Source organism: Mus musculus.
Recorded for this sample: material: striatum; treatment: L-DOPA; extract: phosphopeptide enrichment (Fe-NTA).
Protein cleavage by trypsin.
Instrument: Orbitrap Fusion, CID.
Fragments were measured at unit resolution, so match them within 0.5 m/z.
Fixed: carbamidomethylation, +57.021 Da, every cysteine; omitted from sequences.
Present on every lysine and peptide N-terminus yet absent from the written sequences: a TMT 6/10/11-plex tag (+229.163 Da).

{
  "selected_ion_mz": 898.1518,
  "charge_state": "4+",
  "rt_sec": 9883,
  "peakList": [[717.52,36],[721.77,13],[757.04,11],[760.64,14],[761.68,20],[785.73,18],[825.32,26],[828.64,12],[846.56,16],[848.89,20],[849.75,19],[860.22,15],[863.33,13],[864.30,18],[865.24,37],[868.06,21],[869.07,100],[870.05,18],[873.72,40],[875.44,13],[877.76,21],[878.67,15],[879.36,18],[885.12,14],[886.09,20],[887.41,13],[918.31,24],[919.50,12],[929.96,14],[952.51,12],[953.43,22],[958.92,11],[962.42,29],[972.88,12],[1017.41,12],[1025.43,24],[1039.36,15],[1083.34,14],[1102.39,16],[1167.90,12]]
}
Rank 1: MLAES[+79.9663]DDSGDEES[+79.9663]VSQTDKTELQSTLR
Confidence: outside chance
Lower-ranked matches: MLAESDDS[+79.9663]GDEES[+79.9663]VSQTDKTELQSTLR - outside chance; MLAES[+79.9663]DDSGDEESVS[+79.9663]QTDKTELQSTLR - outside chance; MLAESDDS[+79.9663]GDEESVS[+79.9663]QTDKTELQSTLR - outside chance
Precursor neutral mass: 3588.578 Da
Peaks accounted for for the leading candidate:
y6+	717.52
y7+	846.56
precursor-H3PO4++++	873.72
y14++	918.31